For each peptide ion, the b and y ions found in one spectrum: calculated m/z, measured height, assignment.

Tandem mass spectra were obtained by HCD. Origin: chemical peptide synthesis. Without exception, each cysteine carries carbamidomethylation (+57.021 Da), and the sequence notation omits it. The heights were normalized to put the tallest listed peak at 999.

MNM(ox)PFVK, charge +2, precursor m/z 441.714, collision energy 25
147.113 330 y1
246.091 320 b2
246.181 110 y2
319.173 60 y5²⁺
376.194 180 y6²⁺
393.126 190 b3
393.250 50 y3
490.302 679 y4
637.247 30 b5
637.338 559 y5
736.316 30 b6
751.381 999 y6

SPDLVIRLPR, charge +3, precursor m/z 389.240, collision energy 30
175.119 100 y1
185.092 70 b2
271.182 10 y4²⁺
272.172 40 y2
300.119 10 b3
327.724 30 y5²⁺
377.258 90 y6²⁺
385.256 20 y3
433.800 480 y7²⁺
491.314 999 y8²⁺
496.300 20 b9²⁺
539.840 250 y9²⁺
654.441 10 y5

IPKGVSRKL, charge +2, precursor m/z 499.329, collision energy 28
211.144 60 b2
339.239 30 b3
394.261 220 y7²⁺
433.782 50 b8²⁺
442.787 999 y8²⁺
503.330 30 y4
602.398 20 y5
659.420 270 y6
787.515 170 y7
884.568 70 y8

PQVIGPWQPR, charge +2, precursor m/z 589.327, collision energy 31
175.119 140 y1
226.119 909 b2
272.172 130 y2
325.187 599 b3
342.185 30 y5²⁺
400.230 40 y3
438.271 100 b4
683.362 380 y5
740.384 999 y6
853.468 909 y7
952.536 919 y8
1080.595 100 y9

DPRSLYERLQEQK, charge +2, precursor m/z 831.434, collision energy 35
147.113 10 y1
773.920 999 y12²⁺
801.458 10 y6
1293.680 20 y10

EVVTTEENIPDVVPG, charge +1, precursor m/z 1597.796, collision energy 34
173.092 314 y2
229.118 942 b2
272.160 143 y3
328.187 714 b3
429.234 685 b4
530.282 171 b5
659.325 457 b6
788.367 685 b7
902.410 828 b8
1015.494 999 b9

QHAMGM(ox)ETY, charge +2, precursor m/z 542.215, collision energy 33
182.081 999 y1
263.116 10 b5²⁺
266.125 220 b2
283.129 490 y2
336.633 120 b6²⁺
337.162 250 b3
401.155 70 b7²⁺
451.678 30 b8²⁺
468.202 90 b4
525.224 270 b5
672.259 320 b6
801.302 260 b7
902.349 70 b8

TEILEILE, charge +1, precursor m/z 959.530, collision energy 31
231.098 649 b2
261.145 180 y2
344.182 999 b3
457.266 519 b4
586.308 859 b5
699.392 230 b6

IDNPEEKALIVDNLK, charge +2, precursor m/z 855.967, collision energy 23
147.113 30 y1
260.197 30 y2
343.161 40 b3
374.240 110 y3
489.267 70 y4
569.257 30 b5
588.335 90 y5
684.890 240 y12²⁺
698.299 40 b6
701.419 70 y6
726.372 30 b13²⁺
741.912 999 y13²⁺
782.914 20 b14²⁺
799.425 120 y14²⁺
826.394 30 b7
885.540 110 y8
897.431 30 b8
1010.515 60 b9
1013.635 70 y9
1123.599 40 b10
1142.678 30 y10
1222.668 40 b11
1337.695 70 b12
1368.773 40 y12

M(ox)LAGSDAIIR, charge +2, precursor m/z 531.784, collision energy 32
175.119 80 y1
261.127 370 b2
288.203 40 y2
332.164 210 b3
401.287 30 y3
472.324 170 y4
587.351 80 y5
674.383 80 y6
731.405 669 y7
802.442 999 y8
915.526 110 y9

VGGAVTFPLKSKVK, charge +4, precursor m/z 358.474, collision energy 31
147.113 958 y1
157.097 71 b2
214.119 296 b3
246.181 102 y2
267.185 173 y7³⁺
285.156 418 b4
295.205 20 y5²⁺
316.208 31 y8³⁺
351.747 92 y6²⁺
374.276 61 y3
384.224 102 b5
400.274 999 y7²⁺
461.308 265 y4
473.808 133 y8²⁺
485.272 41 b6
524.332 71 y9²⁺
529.306 41 b11²⁺
573.866 41 y10²⁺
589.403 357 y5
702.487 214 y6
799.540 214 y7